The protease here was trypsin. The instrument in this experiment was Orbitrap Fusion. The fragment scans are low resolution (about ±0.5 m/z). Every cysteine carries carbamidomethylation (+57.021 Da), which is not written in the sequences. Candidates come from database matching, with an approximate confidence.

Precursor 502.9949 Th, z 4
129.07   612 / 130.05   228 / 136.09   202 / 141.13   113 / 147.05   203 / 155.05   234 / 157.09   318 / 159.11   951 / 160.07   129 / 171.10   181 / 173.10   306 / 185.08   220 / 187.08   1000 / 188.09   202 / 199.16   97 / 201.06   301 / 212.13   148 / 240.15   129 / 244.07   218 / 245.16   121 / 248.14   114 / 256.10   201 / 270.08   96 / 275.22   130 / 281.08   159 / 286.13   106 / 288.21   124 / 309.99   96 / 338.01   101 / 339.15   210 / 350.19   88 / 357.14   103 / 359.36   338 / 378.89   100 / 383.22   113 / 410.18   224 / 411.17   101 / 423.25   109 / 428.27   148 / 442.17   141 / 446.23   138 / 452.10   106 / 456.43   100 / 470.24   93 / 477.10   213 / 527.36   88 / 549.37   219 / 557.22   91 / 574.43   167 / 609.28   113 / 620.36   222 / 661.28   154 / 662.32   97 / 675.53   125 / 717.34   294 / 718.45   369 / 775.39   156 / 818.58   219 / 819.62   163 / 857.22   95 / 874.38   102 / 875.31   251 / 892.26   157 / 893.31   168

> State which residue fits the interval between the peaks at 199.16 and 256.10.
The step is 56.94; glycine (G) has residue mass 57.02 and matches it.

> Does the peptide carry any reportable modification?
No, none.

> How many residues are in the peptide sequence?
Length: 19 residues.

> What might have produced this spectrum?
#1 VVGGFDTLTAMENVESDPK | high

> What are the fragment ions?
y1 147.05 | y2 244.07 | y3 359.36 | y4 446.23 | y14++ 775.39 | b2 199.16 | b3 256.10 | b4++ 157.09 | y1-H2O 129.07 | b5-H2O 442.17 | a2 171.10 | y5++ or b6++ 288.21 | b6-H2O or y5-H2O 557.22

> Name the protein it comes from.
RING-type E3 ubiquitin-protein ligase PPIL2 (Ppil2, A6JSN3), residues 400 to 418.

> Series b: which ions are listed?
b2, b3 and b4.

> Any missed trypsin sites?
The peptide contains none.

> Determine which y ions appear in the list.
y1, y2, y3, y4 and y14.